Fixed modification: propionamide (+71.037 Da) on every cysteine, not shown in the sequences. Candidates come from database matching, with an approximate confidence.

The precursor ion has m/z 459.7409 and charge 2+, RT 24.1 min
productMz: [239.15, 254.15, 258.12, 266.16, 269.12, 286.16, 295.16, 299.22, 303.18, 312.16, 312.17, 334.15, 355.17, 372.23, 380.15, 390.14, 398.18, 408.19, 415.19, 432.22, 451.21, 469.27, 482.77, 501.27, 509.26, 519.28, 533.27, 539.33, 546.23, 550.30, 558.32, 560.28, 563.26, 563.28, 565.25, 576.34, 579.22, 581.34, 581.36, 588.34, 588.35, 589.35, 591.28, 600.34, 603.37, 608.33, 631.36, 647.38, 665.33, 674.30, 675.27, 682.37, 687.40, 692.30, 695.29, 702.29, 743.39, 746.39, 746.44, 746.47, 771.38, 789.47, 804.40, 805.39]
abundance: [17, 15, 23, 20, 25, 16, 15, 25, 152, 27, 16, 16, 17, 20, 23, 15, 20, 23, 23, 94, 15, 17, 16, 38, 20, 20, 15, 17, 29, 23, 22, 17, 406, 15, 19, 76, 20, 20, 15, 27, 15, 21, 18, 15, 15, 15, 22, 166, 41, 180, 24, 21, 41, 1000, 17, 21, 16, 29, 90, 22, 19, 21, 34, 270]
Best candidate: LIEMEQR
Confidence: very strong
PTMs: none
Precursor mass error: +3.5 ppm
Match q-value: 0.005
From protein: Creatine kinase B-type (CKB, P12277)
Protein positions: 360-366
Organism: Homo sapiens
Observed mass: 917.467 Da
Cleavage: one end was not made by the enzyme
Fragment assignments: y2 = 303.18; y3 = 432.22; y4 = 563.26; y5 = 692.30; y6 = 805.39; y3-NH3 = 415.19; y4-NH3 = 546.23; y5-H2O = 674.30; y5-NH3 = 675.27; internal EME = 390.14

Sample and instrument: Sample species: Homo sapiens. Sample conditions: material: cerebral cortex; clinical group: chronic traumatic encephalopathy; extract: sarkosyl-insoluble fraction. Digestion protease: trypsin. Instrument: timsTOF Pro.